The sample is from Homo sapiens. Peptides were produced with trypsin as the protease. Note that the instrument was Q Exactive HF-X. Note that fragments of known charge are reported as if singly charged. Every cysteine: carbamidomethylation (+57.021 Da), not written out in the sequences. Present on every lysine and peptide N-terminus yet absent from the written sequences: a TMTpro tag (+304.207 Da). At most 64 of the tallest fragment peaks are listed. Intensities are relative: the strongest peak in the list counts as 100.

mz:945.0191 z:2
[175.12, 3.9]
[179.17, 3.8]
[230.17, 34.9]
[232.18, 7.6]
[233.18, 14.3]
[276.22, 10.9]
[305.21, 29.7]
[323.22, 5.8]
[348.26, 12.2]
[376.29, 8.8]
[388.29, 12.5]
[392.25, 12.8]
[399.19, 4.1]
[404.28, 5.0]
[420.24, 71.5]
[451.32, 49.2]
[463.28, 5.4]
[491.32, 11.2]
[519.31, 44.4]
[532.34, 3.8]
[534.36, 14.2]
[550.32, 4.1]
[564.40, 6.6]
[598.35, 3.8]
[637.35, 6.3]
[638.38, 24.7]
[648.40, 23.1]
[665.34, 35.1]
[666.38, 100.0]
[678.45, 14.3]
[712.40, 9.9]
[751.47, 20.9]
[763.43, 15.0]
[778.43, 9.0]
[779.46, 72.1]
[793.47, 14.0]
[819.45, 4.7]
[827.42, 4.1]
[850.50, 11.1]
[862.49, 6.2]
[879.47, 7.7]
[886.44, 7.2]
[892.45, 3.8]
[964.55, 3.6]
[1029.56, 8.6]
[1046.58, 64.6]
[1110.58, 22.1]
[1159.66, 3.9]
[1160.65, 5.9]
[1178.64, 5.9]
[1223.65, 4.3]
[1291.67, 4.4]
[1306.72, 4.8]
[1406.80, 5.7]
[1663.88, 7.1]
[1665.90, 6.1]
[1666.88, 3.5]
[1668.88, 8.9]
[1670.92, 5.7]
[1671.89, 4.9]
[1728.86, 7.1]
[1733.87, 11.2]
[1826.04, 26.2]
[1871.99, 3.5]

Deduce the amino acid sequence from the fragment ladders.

The precursor's neutral mass is 1888.024 Da, given m/z 945.0191 and charge 2+.

From the C-terminus, the y series, with water plus one proton (19.018) as its origin:
y1 451.32: +432.30 = K(+304.21)
y2 598.35: +147.03 = M(+15.99)
y3 712.40: +114.05 = N
y4 827.42: +115.02 = D
y? 1110.58: +283.16 = a gap that this step does not resolve
Whole peptide (MH+) minus the last y ion: 778.45 = a gap that this step does not resolve

The b ions, taken from the N-terminus, build up from a proton (1.007):
b1 420.24: +419.23 = D with the terminal +304.21
b2 519.31: +99.07 = V
b3 666.38: +147.07 = F
b4 779.46: +113.08 = L/I

These singly charged ions give only part of the sequence: DVFL[gap 283.16]DNM(ox)K. Each L may be isoleucine.

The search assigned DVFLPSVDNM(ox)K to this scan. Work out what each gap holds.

The gap of 283.16 is PSV, calculated 283.153.
Peptide mass: 1888.026 Da (calculated).

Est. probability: 99%
Fragment assignments: {"666.38": "b3", "779.46": "b4", "420.24": "b1", "1046.58": "y7-CH4SO", "451.32": "y1", "519.31": "b2", "305.21": "tag ion", "638.38": "a3", "648.40": "y3-CH4SO", "1110.58": "y7", "751.47": "a4", "763.43": "y4-CH4SO", "534.36": "y2-CH4SO", "392.25": "a1", "491.32": "a2", "712.40": "y3", "862.49": "y5-CH4SO", "399.19": "internal PSVD", "827.42": "y4", "1159.66": "y8-CH4SO", "598.35": "y2"}